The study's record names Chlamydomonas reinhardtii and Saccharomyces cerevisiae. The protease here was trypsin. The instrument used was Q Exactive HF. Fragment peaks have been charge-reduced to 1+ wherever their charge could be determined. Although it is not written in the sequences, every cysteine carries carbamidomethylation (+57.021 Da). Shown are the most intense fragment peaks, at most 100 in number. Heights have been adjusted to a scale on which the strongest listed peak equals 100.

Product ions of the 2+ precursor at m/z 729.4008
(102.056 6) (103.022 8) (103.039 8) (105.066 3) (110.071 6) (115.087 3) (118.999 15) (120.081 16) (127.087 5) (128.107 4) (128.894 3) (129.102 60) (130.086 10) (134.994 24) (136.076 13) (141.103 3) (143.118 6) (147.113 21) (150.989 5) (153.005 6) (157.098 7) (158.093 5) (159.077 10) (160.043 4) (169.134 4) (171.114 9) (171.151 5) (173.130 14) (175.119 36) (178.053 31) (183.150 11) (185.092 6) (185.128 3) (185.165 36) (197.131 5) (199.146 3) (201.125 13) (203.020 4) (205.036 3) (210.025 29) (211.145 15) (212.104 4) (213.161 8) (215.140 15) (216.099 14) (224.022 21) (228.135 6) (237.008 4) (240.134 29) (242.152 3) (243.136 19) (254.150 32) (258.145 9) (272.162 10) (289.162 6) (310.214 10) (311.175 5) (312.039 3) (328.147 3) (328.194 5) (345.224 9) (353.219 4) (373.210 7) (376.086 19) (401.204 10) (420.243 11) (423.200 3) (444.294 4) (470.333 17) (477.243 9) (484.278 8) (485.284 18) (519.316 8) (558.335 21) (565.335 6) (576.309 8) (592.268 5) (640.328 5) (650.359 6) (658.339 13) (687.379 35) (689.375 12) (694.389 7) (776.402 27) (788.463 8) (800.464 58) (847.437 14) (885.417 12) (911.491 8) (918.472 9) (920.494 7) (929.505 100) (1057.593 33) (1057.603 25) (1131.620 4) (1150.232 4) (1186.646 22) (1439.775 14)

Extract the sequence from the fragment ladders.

Precursor at m/z 729.4008 and 2+, hence neutral mass 1456.787 Da.

y series read C-terminus first; origin at water plus a proton (19.018):
y1 175.119: +156.101 = R
y3 345.224: +170.105 = a gap that fits A + V, or G + L/I (order open)
y4 444.294: +99.070 = V
y5 558.335: +114.041 = N
y6 687.379: +129.044 = E
y7 800.464: +113.085 = L/I
y8 929.505: +129.041 = E
y9 1057.603: +128.098 = K
y10 1186.646: +129.043 = E
From the end of the y ladder to the whole peptide (MH+): 271.15 = a gap that this step does not resolve

b ions read from the N-terminal end; the starting point is a proton (1.007):
b2 159.077: +158.070 = a gap that fits A + S, or G + T (order open)
b3 272.162: +113.085 = L/I
b4 401.204: +129.042 = E
b6 658.339: +257.135 = a gap that fits A + W, or E + K, or R + T (order open)

Together the steps give <gap 158.070>LEKELENV<gap 170.105>R, with each open stretch written as its mass. L stands for leucine or isoleucine, which have the same mass.

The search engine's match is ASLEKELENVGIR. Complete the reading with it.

AS accounts for the 158.070 gap (calc. 158.069).
GI accounts for the 170.105 gap (calc. 170.106).
The whole peptide comes to 1456.789 Da, against 1456.787 measured.

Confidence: firm, 99%
Fragment annotation: y8+ 929.505 | y7+ 800.464 | y1+ 175.119 | y6+ 687.379 | b3-H2O+ 254.150 | y9+ 1057.603 | y10+ 1186.646 | y5+ 558.335 | b6+ 658.339 | b4+ 401.204 | b3+ 272.162 | b2+ 159.077 | y3+ 345.224 | y8-H2O+ 911.491 | a4+ 373.210 | immonium E 102.056 | b6-H2O+ 640.328 | y1-NH3+ 158.093 | y3-NH3+ 328.194 | y4+ 444.294